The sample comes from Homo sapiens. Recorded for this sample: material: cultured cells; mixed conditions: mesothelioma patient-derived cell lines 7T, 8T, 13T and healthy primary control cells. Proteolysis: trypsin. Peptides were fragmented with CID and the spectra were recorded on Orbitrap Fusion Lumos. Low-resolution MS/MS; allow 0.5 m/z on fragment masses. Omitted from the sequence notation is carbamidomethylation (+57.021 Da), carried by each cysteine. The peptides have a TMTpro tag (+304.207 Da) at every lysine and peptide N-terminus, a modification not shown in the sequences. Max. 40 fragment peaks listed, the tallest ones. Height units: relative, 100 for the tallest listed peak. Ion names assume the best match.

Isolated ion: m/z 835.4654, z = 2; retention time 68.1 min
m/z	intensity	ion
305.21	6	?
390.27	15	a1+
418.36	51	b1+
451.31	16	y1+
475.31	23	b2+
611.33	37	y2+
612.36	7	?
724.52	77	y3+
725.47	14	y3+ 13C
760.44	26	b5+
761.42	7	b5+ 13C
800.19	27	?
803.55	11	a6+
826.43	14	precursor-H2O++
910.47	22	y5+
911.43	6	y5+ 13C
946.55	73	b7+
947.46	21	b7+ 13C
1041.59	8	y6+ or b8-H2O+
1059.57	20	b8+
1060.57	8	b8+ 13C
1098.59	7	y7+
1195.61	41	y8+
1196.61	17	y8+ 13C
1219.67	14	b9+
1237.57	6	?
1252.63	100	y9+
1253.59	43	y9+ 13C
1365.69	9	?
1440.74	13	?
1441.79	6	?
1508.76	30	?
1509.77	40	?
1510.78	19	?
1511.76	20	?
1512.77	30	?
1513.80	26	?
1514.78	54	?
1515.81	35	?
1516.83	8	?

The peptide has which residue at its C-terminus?
It is lysine (K).

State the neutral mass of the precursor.
From (m/z − 1.00728) × 2 we get 1668.916 Da.

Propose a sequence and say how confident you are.
1. LGPGMADICK, 0.99